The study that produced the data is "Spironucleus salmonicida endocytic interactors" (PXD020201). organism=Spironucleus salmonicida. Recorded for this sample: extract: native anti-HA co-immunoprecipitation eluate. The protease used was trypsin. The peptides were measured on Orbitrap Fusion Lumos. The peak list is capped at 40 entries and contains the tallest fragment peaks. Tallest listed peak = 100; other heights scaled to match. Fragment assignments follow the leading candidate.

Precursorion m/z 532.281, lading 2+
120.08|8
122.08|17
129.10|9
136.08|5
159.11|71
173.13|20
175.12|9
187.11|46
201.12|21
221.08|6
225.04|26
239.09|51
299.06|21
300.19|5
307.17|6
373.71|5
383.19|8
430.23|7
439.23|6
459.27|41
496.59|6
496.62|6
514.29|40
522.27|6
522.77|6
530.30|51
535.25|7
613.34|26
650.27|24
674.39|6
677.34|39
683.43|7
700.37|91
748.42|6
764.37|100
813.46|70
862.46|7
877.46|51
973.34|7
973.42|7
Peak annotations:
159.11 → a2
173.13 → internal LS-CO
175.12 → y1
187.11 → b2
201.12 → internal LS
300.19 → b3
430.23 → y8-H2O^2
439.23 → y8^2
459.27 → y4
530.30 → y5
613.34 → y6-CH4SO
677.34 → y6
700.37 → y7-CH4SO
764.37 → y7
813.46 → y8-CH4SO
877.46 → y8
Candidate: SVLSM[+15.9949]AGNLR
Estimated confidence: high, 99%
Modifications: oxidation on M5
Formula: C43H78N14O15S
Share of listed intensity explained: 69%
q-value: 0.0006
Protein match: Dynein heavy chain (SS50377_13758, V6LR57)
Location: 1950-1959
Taxon: Spironucleus salmonicida
Neutral mass: 1062.547 Da
Order taken from the database: S1-V2, G7-L9